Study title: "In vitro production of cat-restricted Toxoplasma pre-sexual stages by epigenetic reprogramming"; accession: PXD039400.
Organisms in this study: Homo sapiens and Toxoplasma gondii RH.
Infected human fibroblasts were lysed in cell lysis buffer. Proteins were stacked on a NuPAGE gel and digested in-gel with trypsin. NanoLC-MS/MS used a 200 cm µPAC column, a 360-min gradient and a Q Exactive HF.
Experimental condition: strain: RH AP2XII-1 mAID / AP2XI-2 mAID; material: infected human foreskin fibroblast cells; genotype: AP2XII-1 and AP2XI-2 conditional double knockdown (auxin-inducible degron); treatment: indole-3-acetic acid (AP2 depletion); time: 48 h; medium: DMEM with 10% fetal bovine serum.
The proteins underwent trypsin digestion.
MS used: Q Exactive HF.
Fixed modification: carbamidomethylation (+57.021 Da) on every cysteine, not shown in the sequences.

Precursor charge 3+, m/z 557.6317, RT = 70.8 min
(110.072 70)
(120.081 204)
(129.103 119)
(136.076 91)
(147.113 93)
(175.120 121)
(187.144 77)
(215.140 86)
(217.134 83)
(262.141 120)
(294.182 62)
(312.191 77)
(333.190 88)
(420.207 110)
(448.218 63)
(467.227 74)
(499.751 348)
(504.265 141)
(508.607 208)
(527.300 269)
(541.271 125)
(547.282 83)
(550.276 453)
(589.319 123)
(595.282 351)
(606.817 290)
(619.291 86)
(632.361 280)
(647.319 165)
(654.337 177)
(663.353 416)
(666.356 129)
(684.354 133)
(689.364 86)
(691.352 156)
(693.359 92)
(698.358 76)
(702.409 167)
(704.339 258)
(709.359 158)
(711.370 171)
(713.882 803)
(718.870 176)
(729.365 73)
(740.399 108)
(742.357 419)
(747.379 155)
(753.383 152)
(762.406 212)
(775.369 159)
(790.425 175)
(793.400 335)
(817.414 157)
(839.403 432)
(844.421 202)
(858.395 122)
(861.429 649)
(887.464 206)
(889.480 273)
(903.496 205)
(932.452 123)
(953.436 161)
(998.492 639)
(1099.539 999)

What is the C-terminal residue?
Lysine, written K.

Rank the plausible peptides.
FPTLITHNDKLEDK, 99%

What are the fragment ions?
147.113 is y1 | 262.141 is y2 | 504.265 is y4 | 632.361 is y5 | 861.429 is y7 | 998.492 is y8 | 499.751 is y8^2 | 1099.539 is y9 | 550.276 is y9^2 | 606.817 is y10^2 | 663.353 is y11^2 | 713.882 is y12^2 | 762.406 is y13^2 | 508.607 is y13^3 | 129.103 is y1-18 | 541.271 is y9-18^2 | 217.134 is a2 | 187.144 is internal-TL-28 | 215.140 is internal-TL | 294.182 is internal-PTL-18 | 312.191 is internal-PTL | 110.072 is imm. H | 120.081 is imm. F